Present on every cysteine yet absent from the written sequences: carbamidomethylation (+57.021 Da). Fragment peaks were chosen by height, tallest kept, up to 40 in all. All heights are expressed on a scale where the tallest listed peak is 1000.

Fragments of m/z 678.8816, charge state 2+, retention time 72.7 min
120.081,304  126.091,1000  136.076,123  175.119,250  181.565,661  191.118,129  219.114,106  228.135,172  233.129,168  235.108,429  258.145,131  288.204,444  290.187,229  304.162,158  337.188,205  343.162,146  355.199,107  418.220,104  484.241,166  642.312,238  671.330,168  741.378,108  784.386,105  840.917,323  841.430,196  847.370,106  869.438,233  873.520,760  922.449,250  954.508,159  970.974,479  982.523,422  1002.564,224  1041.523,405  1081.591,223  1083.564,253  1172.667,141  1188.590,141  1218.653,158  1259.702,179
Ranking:
1. PSK[+42.0106]EPLLFDIR	0.99
Modified residues: acetylation on K3
Share of listed intensity explained: 37%
Backbone bonds with an ion: 6 of 10
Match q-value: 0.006
Source protein: Protein ROD1 (ROD1, Q02805)
Residues: 8-18
Ion assignments: {"120.081": "Imm-F", "126.091": "Imm-K(ac)-NH3", "175.119": "y1", "288.204": "y2", "337.188": "b3-H2O", "355.199": "b3", "484.241": "b4", "873.520": "y7", "1002.564": "y8", "1172.667": "y9", "1259.702": "y10"}

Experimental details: Species: Saccharomyces cerevisiae. The study measures how much alanine is wrongly incorporated into yeast proteins when cells express one of 57 alanine tRNAs with altered anticodons. Each strain carries a single-copy plasmid with one tRNA variant under doxycycline induction, and the proteome is analysed by LC-MS/MS to detect substitutions of the codon-specified amino acid by alanine. Recorded for this sample: material: cells; medium: medium lacking leucine and uracil. enzyme=trypsin. Setup: Orbitrap Eclipse, HCD.